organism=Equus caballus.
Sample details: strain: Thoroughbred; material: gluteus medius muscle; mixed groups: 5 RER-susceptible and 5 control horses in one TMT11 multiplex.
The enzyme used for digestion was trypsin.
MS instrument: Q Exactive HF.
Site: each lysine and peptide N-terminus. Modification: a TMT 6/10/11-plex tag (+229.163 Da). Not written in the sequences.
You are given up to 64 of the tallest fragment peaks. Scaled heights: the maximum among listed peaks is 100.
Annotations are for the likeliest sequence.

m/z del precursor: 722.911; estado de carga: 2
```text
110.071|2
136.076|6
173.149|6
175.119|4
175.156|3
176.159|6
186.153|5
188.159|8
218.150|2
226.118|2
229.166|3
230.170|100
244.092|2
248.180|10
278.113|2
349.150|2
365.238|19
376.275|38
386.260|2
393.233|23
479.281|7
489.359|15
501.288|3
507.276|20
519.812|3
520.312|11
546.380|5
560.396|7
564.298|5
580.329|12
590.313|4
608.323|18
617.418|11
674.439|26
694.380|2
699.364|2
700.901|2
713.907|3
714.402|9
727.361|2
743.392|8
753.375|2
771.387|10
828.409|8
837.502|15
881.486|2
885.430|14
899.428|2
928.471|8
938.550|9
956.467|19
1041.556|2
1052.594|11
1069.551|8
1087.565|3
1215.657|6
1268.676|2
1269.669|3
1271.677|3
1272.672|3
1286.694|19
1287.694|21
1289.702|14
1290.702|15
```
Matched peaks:
- y1, 376.275
- y2, 489.359
- y3, 560.396
- y4, 617.418
- y5, 674.439
- y6, 837.502
- y7, 938.550
- y8, 1052.594
- b1, 393.233
- b2, 507.276
- b3, 608.323
- b4, 771.387
- b5, 828.409
- b6, 885.430
- b7, 956.467
- b8, 1069.551
- b3-H2O, 590.313
- b4-H2O, 753.375
- a1, 365.238
- a2, 479.281
- a3, 580.329
- a4, 743.392
- a7, 928.471
- a8, 1041.556
- precursor-H2O²⁺, 713.907
- precursor-NH3²⁺, 714.402
- internal-YGG, 278.113
- internal-YGGA, 349.150
- imm(Y), 136.076
- intact tag, 230.170
Likeliest peptide: YNTYGGALK (confident)
Calculated mass: 1443.8128 Da
Share of listed intensity explained: 70%
Bonds covered: 8 of 8
Neutral mass: 1443.807 Da
Residues the ladder does not order: none